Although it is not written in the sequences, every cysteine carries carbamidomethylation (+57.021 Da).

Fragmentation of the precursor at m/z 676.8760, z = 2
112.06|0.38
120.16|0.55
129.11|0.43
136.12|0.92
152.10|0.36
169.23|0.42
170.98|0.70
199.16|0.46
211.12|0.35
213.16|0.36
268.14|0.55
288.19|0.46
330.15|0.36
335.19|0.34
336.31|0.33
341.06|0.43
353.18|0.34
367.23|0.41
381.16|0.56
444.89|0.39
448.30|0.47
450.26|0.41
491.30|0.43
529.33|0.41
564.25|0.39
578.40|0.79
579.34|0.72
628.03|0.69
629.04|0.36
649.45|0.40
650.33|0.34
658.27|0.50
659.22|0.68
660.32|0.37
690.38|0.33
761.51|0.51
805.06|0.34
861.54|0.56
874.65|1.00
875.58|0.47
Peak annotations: 335.19 y3 +STK, 448.30 y4 +L, 690.38 y6 +EL, 761.51 y7 +A, 874.65 y8 +I, 199.16 b2 +VV, 129.11 y1-H2O, 268.14 b3-H3PO4, 381.16 b4-H3PO4 or y7 2+, 628.03 p-H3PO4 2+, 875.58 y8 isotope
Candidates, best first:
1. VVS(+79.97)IIAELLSTK (99%)
Elemental formula: C58H106N13O21P
Precursor mass error: +0.8 ppm
Intensity explained: 30%
Backbone bonds with an ion: 6 of 11
Observed mass: 1351.737 Da
Residues whose order the peaks leave open: S3-I4, E7-L8, S10-K12

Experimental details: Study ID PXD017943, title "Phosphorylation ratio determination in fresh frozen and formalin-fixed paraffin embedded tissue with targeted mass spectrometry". Species sampled: Homo sapiens. Tissue sections lysed in Rapigest (FFPE after xylene/ethanol deparaffinisation, 90°C), reduced, alkylated, trypsin digested, spiked with SIL peptides, C18 desalted and Fe-NTA enriched on AssayMAP Bravo; PRM on Orbitrap Fusion Lumos. Recorded for this sample: material: fresh frozen brain tissue; clinical group: normal brain. Data were collected on Orbitrap Fusion Lumos. Low-resolution MS/MS; allow 0.5 m/z on fragment masses.